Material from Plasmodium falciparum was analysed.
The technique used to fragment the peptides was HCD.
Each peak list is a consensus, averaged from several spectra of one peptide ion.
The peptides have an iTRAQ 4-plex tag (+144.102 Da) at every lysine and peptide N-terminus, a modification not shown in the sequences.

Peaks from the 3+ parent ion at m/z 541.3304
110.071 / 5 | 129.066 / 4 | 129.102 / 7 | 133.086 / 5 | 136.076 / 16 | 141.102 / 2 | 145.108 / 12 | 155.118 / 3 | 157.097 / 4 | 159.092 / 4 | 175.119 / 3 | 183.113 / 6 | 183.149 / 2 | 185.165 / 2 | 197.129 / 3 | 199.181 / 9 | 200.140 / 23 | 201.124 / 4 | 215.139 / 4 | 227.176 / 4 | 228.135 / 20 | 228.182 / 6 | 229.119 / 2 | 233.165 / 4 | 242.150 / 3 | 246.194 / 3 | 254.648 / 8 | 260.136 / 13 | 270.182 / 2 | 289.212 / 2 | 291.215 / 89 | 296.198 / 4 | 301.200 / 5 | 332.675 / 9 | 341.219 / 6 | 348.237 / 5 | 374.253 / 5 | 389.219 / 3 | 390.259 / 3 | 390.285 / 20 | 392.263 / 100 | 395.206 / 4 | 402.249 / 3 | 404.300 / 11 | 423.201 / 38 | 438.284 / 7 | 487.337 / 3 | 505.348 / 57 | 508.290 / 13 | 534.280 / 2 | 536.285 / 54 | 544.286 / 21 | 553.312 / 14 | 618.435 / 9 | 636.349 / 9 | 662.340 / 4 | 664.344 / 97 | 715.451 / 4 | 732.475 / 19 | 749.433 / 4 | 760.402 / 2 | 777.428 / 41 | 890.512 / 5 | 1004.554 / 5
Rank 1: DYIQLINIITK
Estimated confidence: 0.99
Lower-ranked matches: none found
Formula: C70[13C]6H128N16[15N]2O20 | Calculated mass: 1620.9694 Da
Peak labels:
136.076 Imm-Y
145.108 cleaved tag
197.129 int. IT-18
199.181 int. LI-28
200.140 int. IN-28
215.139 int. IT
227.176 int. LI
228.135 int. IN
242.150 int. IQ
260.136 b1
291.215 y1
341.219 int. LIN
374.253 y2-18
392.263 y2
395.206 a2
423.201 b2
487.337 y3-18
505.348 y3
508.290 a3
536.285 b3
618.435 y4
636.349 a4
664.344 b4
715.451 y5-17
732.475 y5
749.433 a5
760.402 b5-17
777.428 b5
890.512 b6
1004.554 b7